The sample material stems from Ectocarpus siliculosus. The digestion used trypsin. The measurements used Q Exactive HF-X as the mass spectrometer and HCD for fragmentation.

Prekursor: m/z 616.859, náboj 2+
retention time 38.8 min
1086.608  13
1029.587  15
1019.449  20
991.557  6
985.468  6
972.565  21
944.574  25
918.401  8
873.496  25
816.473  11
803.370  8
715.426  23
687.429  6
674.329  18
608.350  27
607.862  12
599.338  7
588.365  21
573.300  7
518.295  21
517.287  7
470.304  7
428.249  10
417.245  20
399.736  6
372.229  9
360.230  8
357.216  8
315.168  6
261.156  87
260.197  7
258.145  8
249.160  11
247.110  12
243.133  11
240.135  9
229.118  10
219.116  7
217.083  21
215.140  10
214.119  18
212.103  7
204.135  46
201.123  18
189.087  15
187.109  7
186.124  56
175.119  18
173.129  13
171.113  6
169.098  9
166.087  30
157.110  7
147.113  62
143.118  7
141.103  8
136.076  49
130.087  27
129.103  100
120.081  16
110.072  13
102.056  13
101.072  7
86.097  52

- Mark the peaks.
  147.113: y1, 204.135: y2, 261.156: y3, 417.245: y5, 518.295: y6, 517.287: b4, 715.426: b6, 816.473: b7, 873.496: b8, 972.565: b9, 1029.587: b10, 1086.608: b11, 129.103: y1-18, 130.087: y1-17, 186.124: y2-18, 187.109: y2-17, 399.736: b7-18^2, 428.249: b8-18^2, 687.429: a6, 944.574: a9, 608.350: parent-17^2, 214.119: internal GVG, 240.135: internal VTG-18, 258.145: internal VTG, 315.168: internal TGVG, 357.216: internal VVTG, 120.081: immonium F

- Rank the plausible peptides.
  1. RFVNVVTGVGGK | 99%

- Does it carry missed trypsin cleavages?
  It contains 1, located after R1.

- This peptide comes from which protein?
  40S ribosomal protein S30 (Esi_0158_0028, D8LG80), residues 43 to 54.

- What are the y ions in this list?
  y1, y2, y3, y5 and y6.

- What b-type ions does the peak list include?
  b4, b6, b7, b8, b9, b10 and b11.